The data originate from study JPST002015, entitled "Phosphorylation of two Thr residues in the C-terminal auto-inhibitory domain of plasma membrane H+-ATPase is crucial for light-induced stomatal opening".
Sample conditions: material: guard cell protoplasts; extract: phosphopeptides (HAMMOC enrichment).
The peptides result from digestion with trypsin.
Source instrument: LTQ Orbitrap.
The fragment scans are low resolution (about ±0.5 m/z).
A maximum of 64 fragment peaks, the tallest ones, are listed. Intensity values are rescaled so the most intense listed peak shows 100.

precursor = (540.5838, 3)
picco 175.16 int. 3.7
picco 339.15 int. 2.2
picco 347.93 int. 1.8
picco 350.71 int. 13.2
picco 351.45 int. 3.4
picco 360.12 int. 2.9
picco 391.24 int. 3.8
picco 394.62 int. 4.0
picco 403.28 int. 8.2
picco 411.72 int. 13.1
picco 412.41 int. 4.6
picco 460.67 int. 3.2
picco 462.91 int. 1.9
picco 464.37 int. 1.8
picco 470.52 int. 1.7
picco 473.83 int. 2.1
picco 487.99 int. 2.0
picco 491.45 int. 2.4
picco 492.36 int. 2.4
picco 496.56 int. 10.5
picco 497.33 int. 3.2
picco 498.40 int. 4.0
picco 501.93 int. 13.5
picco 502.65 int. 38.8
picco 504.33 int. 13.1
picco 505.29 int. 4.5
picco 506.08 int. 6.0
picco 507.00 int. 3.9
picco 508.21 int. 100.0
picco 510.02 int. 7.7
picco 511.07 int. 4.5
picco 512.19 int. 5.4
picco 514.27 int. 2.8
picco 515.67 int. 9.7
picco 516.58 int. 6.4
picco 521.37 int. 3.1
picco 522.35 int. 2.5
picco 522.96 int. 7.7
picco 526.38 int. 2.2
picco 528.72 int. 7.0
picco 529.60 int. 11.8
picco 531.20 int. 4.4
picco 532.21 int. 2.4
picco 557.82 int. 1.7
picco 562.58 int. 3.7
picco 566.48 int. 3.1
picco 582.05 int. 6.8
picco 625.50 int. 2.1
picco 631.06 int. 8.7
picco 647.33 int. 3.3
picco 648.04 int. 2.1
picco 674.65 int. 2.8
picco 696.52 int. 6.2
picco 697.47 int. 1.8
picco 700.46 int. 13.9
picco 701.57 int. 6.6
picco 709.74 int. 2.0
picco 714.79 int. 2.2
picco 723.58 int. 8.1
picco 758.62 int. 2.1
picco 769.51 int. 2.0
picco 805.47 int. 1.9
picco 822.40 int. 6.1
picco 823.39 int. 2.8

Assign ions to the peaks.
y1 = 175.16 | y6++ = 350.71 | b3 = 360.12 | y3 = 391.24 | b7-H3PO4++ or b11-H3PO4+++ = 411.72 | y8++ = 498.40 | y12+++ = 502.65 | y4 = 504.33 | y4 M+1 = 505.29 | precursor-H3PO4+++ = 508.21 | b9-H3PO4++ = 510.02 | b10-H3PO4++ = 566.48 | y10++ = 631.06 | y11++ = 696.52 | y6 = 700.46 | y6 M+1 = 701.57 | b12++ = 723.58 | y7-H3PO4 = 769.51 | b7-H3PO4 = 822.40 | b7-H3PO4 M+1 = 823.39

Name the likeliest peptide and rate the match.
* NNMHKQS[+79.9663]PVLTDR - 99%